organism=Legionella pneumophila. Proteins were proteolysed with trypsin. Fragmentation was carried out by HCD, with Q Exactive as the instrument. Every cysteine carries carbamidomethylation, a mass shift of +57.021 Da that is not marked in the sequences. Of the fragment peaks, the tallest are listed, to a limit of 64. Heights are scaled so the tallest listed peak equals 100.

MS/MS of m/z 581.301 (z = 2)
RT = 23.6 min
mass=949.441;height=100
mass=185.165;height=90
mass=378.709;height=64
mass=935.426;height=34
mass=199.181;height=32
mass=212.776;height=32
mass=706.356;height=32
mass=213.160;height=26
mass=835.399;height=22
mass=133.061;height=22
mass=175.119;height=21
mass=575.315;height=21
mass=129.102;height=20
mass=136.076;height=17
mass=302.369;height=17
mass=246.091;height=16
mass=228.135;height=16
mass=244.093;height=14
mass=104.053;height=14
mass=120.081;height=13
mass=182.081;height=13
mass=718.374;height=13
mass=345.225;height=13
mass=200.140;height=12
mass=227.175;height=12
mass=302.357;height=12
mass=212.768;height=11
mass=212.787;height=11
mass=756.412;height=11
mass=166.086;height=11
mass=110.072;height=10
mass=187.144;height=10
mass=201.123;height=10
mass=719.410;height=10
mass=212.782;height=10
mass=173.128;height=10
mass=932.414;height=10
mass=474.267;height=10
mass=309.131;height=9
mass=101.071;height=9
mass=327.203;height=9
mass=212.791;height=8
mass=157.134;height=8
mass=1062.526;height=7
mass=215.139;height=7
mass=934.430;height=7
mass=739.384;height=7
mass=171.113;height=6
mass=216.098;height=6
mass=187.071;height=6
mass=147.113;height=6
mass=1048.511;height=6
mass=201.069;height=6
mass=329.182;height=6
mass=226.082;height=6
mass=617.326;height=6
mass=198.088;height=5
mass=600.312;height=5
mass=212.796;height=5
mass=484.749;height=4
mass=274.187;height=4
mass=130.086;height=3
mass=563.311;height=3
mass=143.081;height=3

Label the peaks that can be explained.
175.119 -> y1 | 345.225 -> y3 | 474.267 -> y4 | 575.315 -> y5 | 706.356 -> y6 | 835.399 -> y7 | 949.441 -> y8 | 1062.526 -> y9 | 213.160 -> b2 | 327.203 -> b3 | 932.414 -> y8-NH3 | 185.165 -> a2 | 104.053 -> imm. M

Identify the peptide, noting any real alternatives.
VINEMTEGLR (confidence 99%)

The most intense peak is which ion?
The identity of the m/z 949.441 peak is y8: the last 8 residues (NEMTEGLR), charge 1+.

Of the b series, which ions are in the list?
b2 and b3.

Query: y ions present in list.
y1, y3, y4, y5, y6, y7, y8 and y9.

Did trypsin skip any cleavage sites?
None present.